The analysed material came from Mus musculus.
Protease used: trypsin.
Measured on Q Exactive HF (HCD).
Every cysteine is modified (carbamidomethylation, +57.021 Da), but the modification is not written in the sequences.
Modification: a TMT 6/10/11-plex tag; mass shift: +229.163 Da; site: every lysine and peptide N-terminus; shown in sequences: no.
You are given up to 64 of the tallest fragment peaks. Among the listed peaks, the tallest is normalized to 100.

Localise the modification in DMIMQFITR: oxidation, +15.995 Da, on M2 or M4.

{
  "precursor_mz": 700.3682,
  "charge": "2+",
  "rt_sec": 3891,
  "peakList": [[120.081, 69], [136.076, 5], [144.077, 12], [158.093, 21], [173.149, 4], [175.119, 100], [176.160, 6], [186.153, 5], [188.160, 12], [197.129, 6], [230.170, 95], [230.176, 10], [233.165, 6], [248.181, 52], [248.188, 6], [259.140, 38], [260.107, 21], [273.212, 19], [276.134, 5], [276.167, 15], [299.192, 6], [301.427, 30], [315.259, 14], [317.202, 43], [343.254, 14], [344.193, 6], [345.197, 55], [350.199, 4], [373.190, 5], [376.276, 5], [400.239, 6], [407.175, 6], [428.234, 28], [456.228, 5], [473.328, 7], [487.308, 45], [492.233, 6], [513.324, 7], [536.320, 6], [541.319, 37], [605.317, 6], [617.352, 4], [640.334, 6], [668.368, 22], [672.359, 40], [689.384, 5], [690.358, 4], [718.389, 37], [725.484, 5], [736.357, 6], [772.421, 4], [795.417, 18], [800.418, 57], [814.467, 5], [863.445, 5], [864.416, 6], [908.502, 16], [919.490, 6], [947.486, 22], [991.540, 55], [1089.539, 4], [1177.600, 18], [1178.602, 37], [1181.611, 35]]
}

The modification lies on M2, hence DM(+15.99)IMQFITR. Take b3 at 605.317, y6 at 795.417 and y7 at 908.502: this evidence fits M2 and not M4.

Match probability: 0.99
Interpreted peaks:
ion	m/z
y1	175.12
y2	276.17
y4	536.32
y6	795.42
y7	908.50
b1	345.20
b2	492.23
b3	605.32
b4	736.36
b5	864.42
y1-NH3	158.09
y2-NH3	259.14
y8-CH4SO	991.54
b2-CH4SO	428.23
b3-CH4SO	541.32
b4-CH4SO	672.36
b5-CH4SO	800.42
b6-CH4SO	947.49
a1	317.20
p-CH4SO++	668.37
IMQ internal	373.19
MQF internal	407.18
immonium F	120.08
tag ion	230.17